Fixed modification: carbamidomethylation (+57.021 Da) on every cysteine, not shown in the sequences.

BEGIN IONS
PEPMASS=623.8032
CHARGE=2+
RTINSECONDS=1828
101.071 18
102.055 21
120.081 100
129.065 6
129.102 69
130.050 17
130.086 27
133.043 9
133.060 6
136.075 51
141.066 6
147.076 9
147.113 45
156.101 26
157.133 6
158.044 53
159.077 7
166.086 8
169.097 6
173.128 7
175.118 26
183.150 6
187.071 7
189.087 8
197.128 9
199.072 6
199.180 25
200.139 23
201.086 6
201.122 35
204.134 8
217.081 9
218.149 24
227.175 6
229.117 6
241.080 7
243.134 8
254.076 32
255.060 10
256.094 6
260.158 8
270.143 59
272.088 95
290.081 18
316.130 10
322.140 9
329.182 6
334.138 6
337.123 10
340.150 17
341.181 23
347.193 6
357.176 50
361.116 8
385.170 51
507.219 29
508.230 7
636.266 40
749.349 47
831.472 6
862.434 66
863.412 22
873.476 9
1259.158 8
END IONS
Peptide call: (+42.01)-DNILIECEAK 0.99
Monoisotopic mass: 1245.5911 Da; Error: +0.6 ppm; Share of listed intensity explained: 60%; Bonds covered: 9 of 9; Protein: Neurofascin (NFASC, O94856); Location: 57-66; Taxon: Homo sapiens; Order taken from the database: none
Peak assignments: 147.113 is y1 | 218.149 is y2 | 347.193 is y3 | 507.219 is y4 | 636.266 is y5 | 749.349 is y6 | 862.434 is y7 | 158.044 is b1 | 272.088 is b2 | 385.170 is b3 | 129.102 is y1-18 | 130.086 is y1-17 | 200.139 is y2-18 | 201.122 is y2-17 | 329.182 is y3-18 | 254.076 is b2-18 | 255.060 is b2-17 | 130.050 is a1 | 357.176 is a3 | 199.180 is int. IL-28 | 201.086 is int. EA | 227.175 is int. IL | 243.134 is int. IE | 290.081 is int. EC | 361.116 is int. CEA | 102.055 is immonium E | 133.043 is immonium C(cam)

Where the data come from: Taxonomy: Homo sapiens. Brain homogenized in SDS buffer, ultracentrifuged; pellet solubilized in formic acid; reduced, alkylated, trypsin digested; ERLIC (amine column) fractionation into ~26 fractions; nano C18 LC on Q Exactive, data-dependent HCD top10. Sample conditions: run type: fraction series; material: post-mortem brain tissue; clinical group: dementia; fraction: ERLIC fraction 13. The proteins had been digested by trypsin. Fragmentation method: HCD.